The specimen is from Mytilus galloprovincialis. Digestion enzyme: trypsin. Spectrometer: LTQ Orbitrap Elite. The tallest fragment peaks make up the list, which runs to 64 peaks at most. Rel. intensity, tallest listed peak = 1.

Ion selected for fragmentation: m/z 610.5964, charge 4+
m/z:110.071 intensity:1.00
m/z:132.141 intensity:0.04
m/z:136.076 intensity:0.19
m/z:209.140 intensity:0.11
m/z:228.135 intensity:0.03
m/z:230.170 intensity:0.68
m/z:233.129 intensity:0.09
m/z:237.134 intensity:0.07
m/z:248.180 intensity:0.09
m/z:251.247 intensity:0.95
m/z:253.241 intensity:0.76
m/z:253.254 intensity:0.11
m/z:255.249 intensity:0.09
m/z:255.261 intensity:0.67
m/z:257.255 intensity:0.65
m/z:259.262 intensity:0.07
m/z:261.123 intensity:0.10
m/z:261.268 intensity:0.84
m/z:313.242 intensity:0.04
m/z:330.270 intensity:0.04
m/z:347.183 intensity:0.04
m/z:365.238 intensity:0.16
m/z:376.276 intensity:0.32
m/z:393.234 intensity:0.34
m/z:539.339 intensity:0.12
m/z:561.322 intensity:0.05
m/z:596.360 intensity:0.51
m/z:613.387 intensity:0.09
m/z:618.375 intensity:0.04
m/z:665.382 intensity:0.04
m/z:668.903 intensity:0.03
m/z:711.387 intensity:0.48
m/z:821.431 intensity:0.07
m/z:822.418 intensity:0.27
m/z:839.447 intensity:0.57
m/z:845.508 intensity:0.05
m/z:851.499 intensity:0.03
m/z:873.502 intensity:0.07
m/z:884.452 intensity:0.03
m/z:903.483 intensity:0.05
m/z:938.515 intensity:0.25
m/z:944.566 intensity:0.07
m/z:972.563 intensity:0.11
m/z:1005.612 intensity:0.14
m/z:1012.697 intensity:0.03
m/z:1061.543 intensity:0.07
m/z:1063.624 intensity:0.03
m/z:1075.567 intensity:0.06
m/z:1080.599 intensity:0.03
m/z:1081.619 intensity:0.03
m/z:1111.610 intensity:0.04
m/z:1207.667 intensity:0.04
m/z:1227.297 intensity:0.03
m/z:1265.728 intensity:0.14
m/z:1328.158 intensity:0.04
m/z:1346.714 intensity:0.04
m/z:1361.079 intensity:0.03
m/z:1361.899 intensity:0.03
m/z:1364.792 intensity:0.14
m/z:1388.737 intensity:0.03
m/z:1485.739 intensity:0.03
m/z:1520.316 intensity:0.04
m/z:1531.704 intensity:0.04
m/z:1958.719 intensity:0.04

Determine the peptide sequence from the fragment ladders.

At charge 4+, a precursor m/z of 610.5964 gives a neutral mass of 2438.356 Da.

The y ions, taken from the C-terminus, build up from water plus a proton (19.018):
y1 376.276: +357.258 = K(+229.16)
y2 539.339: +163.063 = Y
y3 596.360: +57.021 = G
y4 711.387: +115.027 = D
y5 839.447: +128.060 = Q
y6 938.515: +99.068 = V
y7 1075.567: +137.052 = H
Interval from the last y ion to the full peptide (MH+): 1363.80 = a gap that this step does not resolve

Series: b; read from: N-terminus; start: a proton (1.007):
b1 393.234: +392.227 = Y with the terminal +229.16
b3 561.322: +168.088 = a gap consistent with A + P
b5 1005.612: +444.290 = a gap consistent with K(+229.16) + S
b7 1265.728: +260.116 = a gap consistent with L/I + M(+15.99), or P + Y
b8 1364.792: +99.064 = V

That gives [TMT6plex]-Y[168.088 Da][444.290 Da][260.116 Da]VHVQDGYK[TMT6plex]; these steps do not settle the rest.

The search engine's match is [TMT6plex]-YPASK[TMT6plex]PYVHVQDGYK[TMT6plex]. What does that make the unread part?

168.088 = PA (calculated 168.090)
444.290 = SK[TMT6plex] (calculated 444.290)
260.116 = PY (calculated 260.116)
Whole peptide: calculated 2438.357 Da, measured 2438.356.

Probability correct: 99%
Peak labels: [(376.276, "y1"), (539.339, "y2"), (596.360, "y3"), (711.387, "y4"), (839.447, "y5"), (938.515, "y6"), (1075.567, "y7"), (393.234, "b1"), (561.322, "b3"), (1005.612, "b5"), (1265.728, "b7"), (1364.792, "b8"), (821.431, "y5-H2O"), (822.418, "y5-NH3"), (365.238, "a1"), (209.140, "internal VH-CO"), (228.135, "internal VQ"), (233.129, "internal PY-CO"), (237.134, "internal VH"), (261.123, "internal PY"), (613.387, "internal PASK[TMT6plex]"), (873.502, "internal PASK[TMT6plex]PY"), (110.071, "imm(H)"), (136.076, "imm(Y)"), (230.170, "intact tag")]